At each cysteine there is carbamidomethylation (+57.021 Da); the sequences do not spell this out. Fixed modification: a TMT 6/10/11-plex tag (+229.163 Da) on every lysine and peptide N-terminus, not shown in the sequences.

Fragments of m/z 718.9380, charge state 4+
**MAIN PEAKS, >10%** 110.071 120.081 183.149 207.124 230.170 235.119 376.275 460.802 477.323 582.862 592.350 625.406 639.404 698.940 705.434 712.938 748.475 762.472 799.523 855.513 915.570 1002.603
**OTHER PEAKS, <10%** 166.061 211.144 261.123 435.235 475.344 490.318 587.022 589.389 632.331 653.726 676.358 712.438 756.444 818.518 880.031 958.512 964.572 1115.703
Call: SVFKPFIFVPHISPLLDTK
Est. probability: 99%
Other candidates: n/a
Modified residues: only the fixed ones | Calculated monoisotopic mass: 2871.7235 Da | Intensity explained: 78% | Protein match: Secernin-3 (Scrn3, Q3TMH2) | Stretches of unproven order: S1-K4, P5-F6, P10-I12
Fragment assignments:
376.275: y_1+
477.323: y_2+
592.350: y_3+
705.434: y_4+
818.518: y_5+
915.570: y_6+
1002.603: y_7+
460.802: b_4++
582.862: b_6++
639.404: b_7++
712.938: b_8++
762.472: b_9++
183.149: internal PL-CO
207.124: internal PH-CO
211.144: internal PL
235.119: internal PH
435.235: internal PHIS
110.071: immonium H
120.081: immonium F
230.170: cleaved tag

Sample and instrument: The biological material was derived from Mus musculus. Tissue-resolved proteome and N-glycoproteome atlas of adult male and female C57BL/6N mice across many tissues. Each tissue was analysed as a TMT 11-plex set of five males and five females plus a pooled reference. Recorded for this sample: strain: C57BL/6N; sex: male and female mixed in TMT set. The proteins were cleaved with trypsin. Tandem mass spectra were obtained on Orbitrap Exploris 240 by means of HCD fragmentation.